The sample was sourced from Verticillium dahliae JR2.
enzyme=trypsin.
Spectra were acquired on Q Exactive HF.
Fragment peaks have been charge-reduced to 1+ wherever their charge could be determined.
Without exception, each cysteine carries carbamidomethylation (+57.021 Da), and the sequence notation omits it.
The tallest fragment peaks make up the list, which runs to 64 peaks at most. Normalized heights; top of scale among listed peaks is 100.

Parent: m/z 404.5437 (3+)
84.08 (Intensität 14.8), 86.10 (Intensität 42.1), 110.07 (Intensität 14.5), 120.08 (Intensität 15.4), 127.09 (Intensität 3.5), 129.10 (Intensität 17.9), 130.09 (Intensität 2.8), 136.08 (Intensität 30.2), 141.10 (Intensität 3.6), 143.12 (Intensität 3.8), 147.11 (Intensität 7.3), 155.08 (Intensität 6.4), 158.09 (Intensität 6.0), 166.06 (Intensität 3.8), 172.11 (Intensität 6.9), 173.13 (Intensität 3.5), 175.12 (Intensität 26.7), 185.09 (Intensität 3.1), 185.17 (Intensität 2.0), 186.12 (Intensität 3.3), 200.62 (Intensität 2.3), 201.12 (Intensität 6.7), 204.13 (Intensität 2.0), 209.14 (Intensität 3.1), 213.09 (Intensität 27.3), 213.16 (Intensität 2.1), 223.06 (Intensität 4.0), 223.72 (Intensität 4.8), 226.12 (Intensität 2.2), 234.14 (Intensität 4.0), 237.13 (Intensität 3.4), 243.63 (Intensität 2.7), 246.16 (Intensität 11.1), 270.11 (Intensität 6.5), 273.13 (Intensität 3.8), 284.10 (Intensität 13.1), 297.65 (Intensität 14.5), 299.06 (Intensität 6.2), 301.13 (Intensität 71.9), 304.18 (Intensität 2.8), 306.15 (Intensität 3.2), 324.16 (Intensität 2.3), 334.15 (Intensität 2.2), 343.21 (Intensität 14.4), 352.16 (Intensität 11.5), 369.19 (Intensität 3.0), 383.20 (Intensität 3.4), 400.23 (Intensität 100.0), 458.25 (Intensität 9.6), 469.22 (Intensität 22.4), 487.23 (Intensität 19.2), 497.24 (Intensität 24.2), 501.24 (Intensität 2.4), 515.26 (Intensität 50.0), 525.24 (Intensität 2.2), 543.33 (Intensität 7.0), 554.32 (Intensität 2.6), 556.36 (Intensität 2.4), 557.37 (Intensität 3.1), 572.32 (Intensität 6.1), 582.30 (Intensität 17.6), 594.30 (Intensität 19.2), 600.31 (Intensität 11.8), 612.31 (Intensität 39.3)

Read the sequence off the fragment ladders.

The 3+ precursor ion, m/z 404.5437, has neutral mass 1210.609 Da.

y series, reading in from the C-terminus, initial value water plus a proton (19.018):
y1 175.12: +156.10 = R
y2 246.16: +71.04 = A
y3 343.21: +97.05 = P
y4 400.23: +57.02 = G
y5 515.26: +115.03 = D
y6 612.31: +97.05 = P
Final y -> MH+: 599.31 = residues left unassigned

b ladder, starting at 1.007 for a proton, read from the N-terminus:
b2 301.13: +300.12 = perhaps H + Y, or N + W (order unknown)
b4 487.23: +186.10 = perhaps S + V (order unknown)
b5 600.31: +113.08 = L/I

These singly charged ions give only part of the sequence: <300.12><186.10>LPDGPAR. Leu and Ile weigh the same, so both are written L.

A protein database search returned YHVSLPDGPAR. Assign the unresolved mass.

- YH: calculated 300.122, observed 300.12
- VS: calculated 186.100, observed 186.10
The whole peptide comes to 1210.609 Da, against 1210.609 measured.

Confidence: 99%
Peak assignments: 400.23 = y_4+, 301.13 = b_2+, 515.26 = y_5+, 86.10 = imm(L/I), 612.31 = y_6+, 136.08 = imm(Y), 213.09 = PD internal, 175.12 = y_1+, 497.24 = y_5-H2O+, 469.22 = b_4-H2O+, 487.23 = b_4+, 594.30 = y_6-H2O+, 582.30 = b_5-H2O+, 297.65 = y_6-H2O++, 110.07 = imm(H), 343.21 = y_3+, 600.31 = b_5+, 246.16 = y_2+, 172.11 = y_3++, 201.12 = SL internal, 270.11 = PDG internal, 155.08 = GP internal, 572.32 = a_5+, 158.09 = y_1-NH3+, 273.13 = a_2+, 127.09 = GP-CO internal, 173.13 = SL-CO internal, 383.20 = y_4-NH3+, 237.13 = HV internal, 185.09 = PD-CO internal, 209.14 = HV-CO internal, 200.62 = y_4++, 226.12 = GPA internal